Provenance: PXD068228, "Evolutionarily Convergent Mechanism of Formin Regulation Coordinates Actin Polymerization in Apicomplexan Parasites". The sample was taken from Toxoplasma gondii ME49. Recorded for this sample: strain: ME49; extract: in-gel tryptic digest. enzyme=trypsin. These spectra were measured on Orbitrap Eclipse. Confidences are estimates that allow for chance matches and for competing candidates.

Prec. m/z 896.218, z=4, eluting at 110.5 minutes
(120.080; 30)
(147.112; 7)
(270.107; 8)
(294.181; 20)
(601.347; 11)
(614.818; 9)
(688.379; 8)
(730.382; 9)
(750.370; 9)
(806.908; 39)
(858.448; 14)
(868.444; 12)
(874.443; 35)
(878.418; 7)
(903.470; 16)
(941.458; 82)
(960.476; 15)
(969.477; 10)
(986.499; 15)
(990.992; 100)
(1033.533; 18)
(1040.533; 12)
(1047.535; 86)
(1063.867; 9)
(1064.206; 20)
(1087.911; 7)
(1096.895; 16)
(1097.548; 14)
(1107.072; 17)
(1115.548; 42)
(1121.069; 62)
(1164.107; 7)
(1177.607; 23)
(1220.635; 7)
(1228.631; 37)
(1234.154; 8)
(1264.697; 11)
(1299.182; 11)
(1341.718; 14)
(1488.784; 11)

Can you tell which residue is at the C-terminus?
Lysine, written K.

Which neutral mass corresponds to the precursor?
3580.843 Da, where the mass equals 4 times (m/z − 1.00728).

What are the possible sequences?
VIFRGDADERPNEIPGDVIFILEQQEHAVFK 99%

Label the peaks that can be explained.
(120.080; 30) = immonium F
(147.112; 7) = y1
(270.107; 8) = int(PGD)
(294.181; 20) = y2
(601.347; 11) = y5
(614.818; 9) = y10^2
(688.379; 8) = b6
(730.382; 9) = y6
(750.370; 9) = b13^2
(806.908; 39) = b14^2
(858.448; 14) = y7
(868.444; 12) = unknown
(874.443; 35) = b8
(878.418; 7) = unknown
(903.470; 16) = y23^3
(941.458; 82) = b17^2
(960.476; 15) = unknown
(969.477; 10) = y8-NH3
(986.499; 15) = y8
(990.992; 100) = b18^2
(1033.533; 18) = unknown
(1040.533; 12) = unknown
(1047.535; 86) = b19^2
(1063.867; 9) = b28^3
(1064.206; 20) = b28^3 iso1
(1087.911; 7) = unknown
(1096.895; 16) = b29^3
(1097.548; 14) = y9-H2O
(1107.072; 17) = unknown
(1115.548; 42) = y9
(1121.069; 62) = b20^2
(1164.107; 7) = unknown
(1177.607; 23) = b21^2
(1220.635; 7) = unknown
(1228.631; 37) = y10
(1234.154; 8) = b22^2
(1264.697; 11) = unknown
(1299.182; 11) = unknown
(1341.718; 14) = y11
(1488.784; 11) = y12

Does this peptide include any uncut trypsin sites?
Yes, 1; the enzyme did not cut after R4.

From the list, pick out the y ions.
y1, y2, y5, y6, y7, y8, y9, y10, y11, y12 and y23.

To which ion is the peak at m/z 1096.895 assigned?
Identity of m/z 1096.895: b29^3 - the first 29 residues (VIFRGDADERPNEIPGDVIFILEQQEHAV), charge 3+.